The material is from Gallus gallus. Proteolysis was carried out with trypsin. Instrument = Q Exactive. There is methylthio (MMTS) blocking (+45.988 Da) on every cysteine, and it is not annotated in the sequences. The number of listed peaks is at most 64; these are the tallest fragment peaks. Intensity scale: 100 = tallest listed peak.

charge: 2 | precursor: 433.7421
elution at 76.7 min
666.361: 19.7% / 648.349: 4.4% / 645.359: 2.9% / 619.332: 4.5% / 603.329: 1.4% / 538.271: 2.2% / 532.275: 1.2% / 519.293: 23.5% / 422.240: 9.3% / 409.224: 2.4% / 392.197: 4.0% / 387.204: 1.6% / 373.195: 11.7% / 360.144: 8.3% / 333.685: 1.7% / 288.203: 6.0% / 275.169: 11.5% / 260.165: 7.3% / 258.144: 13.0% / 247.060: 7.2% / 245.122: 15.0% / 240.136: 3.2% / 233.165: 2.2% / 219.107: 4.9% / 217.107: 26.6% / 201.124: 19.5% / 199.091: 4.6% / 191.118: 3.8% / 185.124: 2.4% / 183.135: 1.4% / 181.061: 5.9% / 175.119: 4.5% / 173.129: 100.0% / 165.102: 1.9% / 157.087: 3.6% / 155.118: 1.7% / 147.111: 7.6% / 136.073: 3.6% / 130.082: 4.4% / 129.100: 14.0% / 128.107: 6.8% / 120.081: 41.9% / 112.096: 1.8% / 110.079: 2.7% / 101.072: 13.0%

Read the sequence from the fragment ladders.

The precursor appears at m/z 433.7421 with charge 2+; its neutral mass is 865.470 Da.

Reading the y ions from the C-terminus, with water plus a proton (19.018) as the start:
y1 147.111: +128.093 = K
y2 275.169: +128.058 = Q
y3 422.240: +147.071 = F
y4 519.293: +97.053 = P
y5 666.361: +147.068 = F
Whole peptide (MH+) minus the last y ion: 200.12 = a gap consistent with L/I + S, or T + V

Putting the steps together: {200.12}FPFQK. This is not a full sequence.

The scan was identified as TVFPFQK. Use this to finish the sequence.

The gap of 200.12 is TV, calculated 200.116.
Total: 865.470 Da calculated, 865.470 Da from the precursor.

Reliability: 98%
Identified fragments: 147.111 y1, 275.169 y2, 422.240 y3, 519.293 y4, 666.361 y5, 333.685 y5^2, 201.124 b2, 258.144 y2-17, 173.129 a2, 392.197 internal FPF, 101.072 immonium Q, 120.081 immonium F